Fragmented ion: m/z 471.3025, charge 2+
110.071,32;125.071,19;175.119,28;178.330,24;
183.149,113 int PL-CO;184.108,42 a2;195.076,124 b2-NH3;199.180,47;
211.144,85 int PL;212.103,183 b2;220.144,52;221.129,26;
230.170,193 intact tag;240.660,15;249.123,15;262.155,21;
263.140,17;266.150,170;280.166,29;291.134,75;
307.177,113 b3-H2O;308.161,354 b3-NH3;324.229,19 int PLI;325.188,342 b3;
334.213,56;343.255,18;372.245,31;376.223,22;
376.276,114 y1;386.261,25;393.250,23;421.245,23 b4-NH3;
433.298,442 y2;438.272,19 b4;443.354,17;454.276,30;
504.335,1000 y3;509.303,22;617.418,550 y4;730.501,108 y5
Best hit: NPLIAGK[TMT6plex] (confidence 0.98)
Elemental formula: C40[13C]4H77N10[15N]O11 | Share of listed intensity explained: 82% | Backbone bonds with an ion: 5 of 6 | Stretches of unproven order: N1-P2

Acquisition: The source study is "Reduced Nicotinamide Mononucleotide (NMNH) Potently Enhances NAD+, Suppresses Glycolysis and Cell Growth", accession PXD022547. The biological material was derived from Homo sapiens. Recorded for this sample: material: cultured cells. The peptides result from digestion with trypsin. MS2 spectra: HCD, acquired on Orbitrap Fusion Lumos.